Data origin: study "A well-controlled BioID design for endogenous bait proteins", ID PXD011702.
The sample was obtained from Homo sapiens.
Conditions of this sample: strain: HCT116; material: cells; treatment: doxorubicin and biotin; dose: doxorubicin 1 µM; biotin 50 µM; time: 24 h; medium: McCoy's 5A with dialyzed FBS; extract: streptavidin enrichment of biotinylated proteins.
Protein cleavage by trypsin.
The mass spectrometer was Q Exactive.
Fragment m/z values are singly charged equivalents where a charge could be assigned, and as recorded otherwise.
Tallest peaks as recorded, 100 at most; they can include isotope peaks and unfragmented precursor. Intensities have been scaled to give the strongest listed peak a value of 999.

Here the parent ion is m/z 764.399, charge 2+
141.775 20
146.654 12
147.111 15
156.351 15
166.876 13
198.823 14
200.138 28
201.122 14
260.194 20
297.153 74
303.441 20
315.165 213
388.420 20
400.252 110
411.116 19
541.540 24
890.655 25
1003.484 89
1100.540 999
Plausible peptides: {"LSNIPPSVSEEDLK": 0.90}
PTMs: none
Elemental formula: C66H110N16O25
Monoisotopic mass: 1526.7828 Da
Bond coverage: 6 of 13
Order taken from the database: L1-S2, P6-D12
Fragment ions: 147.111 y1, 201.122 b2, 260.194 y2, 297.153 b3-H2O, 315.165 b3, 1003.484 y9, 1100.540 y10